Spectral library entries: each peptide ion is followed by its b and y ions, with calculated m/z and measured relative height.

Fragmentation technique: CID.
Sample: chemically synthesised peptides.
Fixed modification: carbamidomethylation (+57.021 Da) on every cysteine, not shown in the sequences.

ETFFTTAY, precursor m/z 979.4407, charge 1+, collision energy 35
    798.367: 1.000 [b7]
    749.350: 0.085 [y6]
    727.330: 0.203 [b6]
    626.282: 0.136 [b5]
    602.282: 0.068 [y5]
    525.234: 0.034 [b4]
    455.214: 0.051 [y4]
    378.166: 0.034 [b3]

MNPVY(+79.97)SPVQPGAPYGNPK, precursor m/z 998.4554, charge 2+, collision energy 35
    1752.745: 0.030 [b16]
    1581.681: 0.020 [b14]
    1554.699: 0.110 [y14]
    1321.565: 0.160 [b12]
    1311.669: 0.470 [y13]
    1250.528: 0.020 [b11]
    1224.637: 0.360 [y12]
    1193.506: 0.010 [b10]
    1127.584: 0.010 [y11]
    1096.453: 0.540 [b9]
    1028.516: 0.210 [y10]
    968.395: 0.200 [b8]
    932.935: 0.030 [y17++]
    900.457: 1.000 [y9]
    875.914: 0.820 [y16++]
    869.326: 0.010 [b7]
    827.387: 0.030 [y15++]
    803.405: 0.040 [y8]
    777.853: 0.030 [y14++]
    772.274: 0.150 [b6]
    746.383: 0.030 [y7]
    685.242: 0.200 [b5]
    675.346: 0.210 [y6]
    442.212: 0.030 [b4]
    415.230: 0.020 [y4]
    343.143: 0.010 [b3]

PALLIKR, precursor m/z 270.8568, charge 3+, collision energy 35
    529.382: 0.030 [y4]
    416.298: 0.090 [y3]
    395.265: 0.180 [b4]
    357.255: 1.000 [y6++]
    321.737: 0.240 [y5++]
    303.214: 0.330 [y2]
    282.181: 0.090 [b3]
    265.195: 0.120 [y4++]
    208.653: 0.050 [y3++]
    175.119: 0.160 [y1]
    169.097: 0.110 [b2]

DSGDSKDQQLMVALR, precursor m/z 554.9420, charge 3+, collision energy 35
    1074.470: 0.040 [b10]
    961.386: 0.090 [b9]
    833.327: 0.040 [b8]
    830.492: 0.040 [y7]
    774.396: 0.090 [y14++]
    744.854: 0.080 [b14++]
    730.880: 0.610 [y13++]
    705.269: 0.030 [b7]
    702.433: 0.360 [y6]
    688.312: 0.120 [b13++]
    652.793: 0.130 [b12++]
    644.856: 0.140 [y11++]
    603.259: 0.330 [b11++]
    601.340: 0.060 [y10++]
    590.242: 0.190 [b6]
    589.349: 0.590 [y5]
    537.739: 1.000 [b10++]
    481.197: 0.270 [b9++]
    479.779: 0.040 [y8++]
    462.147: 0.080 [b5]
    458.309: 0.480 [y4]
    417.167: 0.040 [b8++]
    415.749: 0.040 [y7++]
    375.115: 0.040 [b4]
    359.240: 0.180 [y3]
    353.138: 0.030 [b7++]
    351.720: 0.050 [y6++]
    295.178: 0.080 [y5++]
    288.203: 0.080 [y2]
    260.088: 0.020 [b3]
    229.658: 0.030 [y4++]
    203.066: 0.060 [b2]
    175.119: 0.060 [y1]

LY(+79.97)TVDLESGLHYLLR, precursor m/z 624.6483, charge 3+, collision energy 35
    1584.734: 0.010 [b13]
    1315.700: 0.010 [y11]
    1200.674: 0.010 [y10]
    1087.589: 0.040 [y9]
    1058.444: 0.040 [b9]
    1001.423: 0.020 [b8]
    958.547: 0.150 [y8]
    914.391: 0.040 [b7]
    879.927: 0.360 [y14++]
    871.515: 0.120 [y7]
    849.413: 0.090 [b14++]
    814.493: 0.110 [y6]
    785.348: 0.050 [b6]
    758.412: 1.000 [y13++]
    736.329: 0.060 [b12++]
    707.888: 0.190 [y12++]
    701.409: 0.240 [y5]
    672.264: 0.130 [b5]
    658.354: 0.380 [y11++]
    654.797: 0.180 [b11++]
    600.840: 0.430 [y10++]
    564.350: 0.380 [y4]
    557.237: 0.170 [b4]
    544.298: 0.150 [y9++]
    479.777: 0.520 [y8++]
    458.169: 0.210 [b3]
    436.261: 0.060 [y7++]
    407.750: 0.020 [y6++]
    401.287: 0.070 [y3]
    357.121: 0.290 [b2]
    351.208: 0.110 [y5++]
    288.203: 0.030 [y2]
    201.147: 0.030 [y3++]
    175.119: 0.010 [y1]